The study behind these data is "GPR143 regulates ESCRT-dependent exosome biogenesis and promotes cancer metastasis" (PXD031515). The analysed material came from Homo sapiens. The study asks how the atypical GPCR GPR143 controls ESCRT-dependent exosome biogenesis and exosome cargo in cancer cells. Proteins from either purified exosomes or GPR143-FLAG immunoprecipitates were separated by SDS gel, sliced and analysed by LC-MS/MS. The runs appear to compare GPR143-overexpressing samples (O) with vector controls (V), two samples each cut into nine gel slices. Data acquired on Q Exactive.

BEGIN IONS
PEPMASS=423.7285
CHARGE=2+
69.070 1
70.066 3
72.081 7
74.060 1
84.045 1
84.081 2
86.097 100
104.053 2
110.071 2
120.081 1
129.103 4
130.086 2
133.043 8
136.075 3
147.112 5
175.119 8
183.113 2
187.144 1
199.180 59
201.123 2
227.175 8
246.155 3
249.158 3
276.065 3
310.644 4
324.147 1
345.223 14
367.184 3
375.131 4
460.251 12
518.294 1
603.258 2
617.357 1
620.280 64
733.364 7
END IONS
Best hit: LIC(+57.02)DVAR
Estimated confidence: confident
Runners-up: none
Backbone bonds with an ion: 6 of 6
Species: Homo sapiens
Labelled peaks: imm(V) at 72.081; imm(L/I) at 86.097; imm(C(cam)) at 133.043; y_1 at 175.119; a_2 at 199.180; b_2 at 227.175; y_2 at 246.155; internal-C(+57.02)D at 276.065; y_5(2+) at 310.644; y_3 at 345.223; y_6(2+) at 367.184; internal-C(+57.02)DV at 375.131; y_4 at 460.251; y_5-17 at 603.258; y_5 at 620.280; y_6 at 733.364